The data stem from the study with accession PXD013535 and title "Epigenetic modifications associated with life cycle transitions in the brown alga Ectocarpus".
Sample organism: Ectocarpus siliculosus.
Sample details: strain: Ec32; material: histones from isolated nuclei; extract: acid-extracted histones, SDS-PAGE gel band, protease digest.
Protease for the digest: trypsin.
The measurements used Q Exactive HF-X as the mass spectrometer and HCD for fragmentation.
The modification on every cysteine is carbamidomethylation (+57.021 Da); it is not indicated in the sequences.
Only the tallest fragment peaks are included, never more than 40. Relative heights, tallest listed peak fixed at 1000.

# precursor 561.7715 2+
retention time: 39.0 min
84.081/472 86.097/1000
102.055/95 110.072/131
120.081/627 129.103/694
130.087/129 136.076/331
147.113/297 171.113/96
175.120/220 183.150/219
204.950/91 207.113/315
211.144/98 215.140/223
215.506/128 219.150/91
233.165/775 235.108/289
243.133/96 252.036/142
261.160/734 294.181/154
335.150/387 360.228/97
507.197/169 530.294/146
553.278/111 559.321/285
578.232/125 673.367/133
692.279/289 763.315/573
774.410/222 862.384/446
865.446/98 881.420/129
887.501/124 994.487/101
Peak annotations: 175.120 y1 +R | 335.150 y2 +C | 507.197 y4 +GD | 578.232 y5 +A | 692.279 y6 +N | 763.315 y7 +A | 862.384 y8 +V | 261.160 b2 +LF | 360.228 b3 +V | 673.367 b7 | 233.165 a2 | 171.113 int VA | 86.097 imm L/I | 120.081 imm F
Interpretation: LFVANAGDCR
How sure: confident
Competing matches: -
Molecular formula: C47H75N15O15S; Monoisotopic mass: 1121.5288 Da; Error: -0.3 ppm; Bond coverage: 8 of 9; Source protein: PPM-type phosphatase domain-containing protein (Esi_0136_0048, D7FJS4); Species: Ectocarpus siliculosus; Observed mass: 1121.528 Da